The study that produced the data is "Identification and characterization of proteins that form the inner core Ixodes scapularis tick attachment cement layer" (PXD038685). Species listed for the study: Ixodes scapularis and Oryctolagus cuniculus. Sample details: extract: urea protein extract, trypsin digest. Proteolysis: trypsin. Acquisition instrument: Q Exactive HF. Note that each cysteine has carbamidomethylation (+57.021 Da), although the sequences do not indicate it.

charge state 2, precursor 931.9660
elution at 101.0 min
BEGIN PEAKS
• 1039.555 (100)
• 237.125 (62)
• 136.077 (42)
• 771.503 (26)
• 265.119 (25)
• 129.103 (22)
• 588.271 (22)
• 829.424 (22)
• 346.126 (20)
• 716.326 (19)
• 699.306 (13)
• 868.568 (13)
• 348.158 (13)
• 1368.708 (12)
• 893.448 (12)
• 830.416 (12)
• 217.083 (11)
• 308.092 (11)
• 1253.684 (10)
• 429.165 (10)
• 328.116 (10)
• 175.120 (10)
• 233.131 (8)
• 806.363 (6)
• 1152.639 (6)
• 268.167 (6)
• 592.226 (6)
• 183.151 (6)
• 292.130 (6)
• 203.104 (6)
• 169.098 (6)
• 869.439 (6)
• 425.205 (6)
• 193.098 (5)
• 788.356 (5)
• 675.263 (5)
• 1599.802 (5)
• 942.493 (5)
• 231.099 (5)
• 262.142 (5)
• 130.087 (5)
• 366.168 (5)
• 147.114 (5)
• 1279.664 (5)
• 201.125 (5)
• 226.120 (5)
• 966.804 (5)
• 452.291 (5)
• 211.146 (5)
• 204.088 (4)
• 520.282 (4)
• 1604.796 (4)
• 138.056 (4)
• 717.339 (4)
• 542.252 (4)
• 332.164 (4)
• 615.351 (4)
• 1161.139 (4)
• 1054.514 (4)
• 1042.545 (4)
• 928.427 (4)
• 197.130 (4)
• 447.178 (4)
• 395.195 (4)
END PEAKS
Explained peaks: 147.114 -> y1 +K, 262.142 -> y2 +D, 425.205 -> y3 +Y, 588.271 -> y4 +Y, 716.326 -> y5 +Q, 829.424 -> y6 +I, 942.493 -> y7 +I, 1039.555 -> y8 +P, 520.282 -> y8(2+), 1152.639 -> y9 +L, 1253.684 -> y10 +T, 1368.708 -> y11 +D, 265.119 -> b2 +TY, 366.168 -> b3 +T, 129.103 -> y1-H2O, 130.087 -> y1-NH3, 699.306 -> y5-NH3, 348.158 -> b3-H2O, 592.226 -> b5-H2O, 806.363 -> b7-H2O, 237.125 -> a2, 183.151 -> int. LP-CO, 203.104 -> int. TE-CO, 211.146 -> int. LP, 217.083 -> int. DT, 231.099 -> int. TE, 292.130 -> int. QY, 328.116 -> int. TED-H2O, 346.126 -> int. TED, 447.178 -> int. TEDT, 452.291 -> int. PIIQ, 615.351 -> int. PIIQY, 136.077 -> imm Y
Best candidate: TYTEDTLPIIQYYDK
Match confidence: 0.99
PTMs: none
Monoisotopic mass: 1861.8986 Da
Mass error: +10.1 ppm
Share of listed intensity explained: 70%
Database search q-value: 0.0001
Observed mass: 1861.917 Da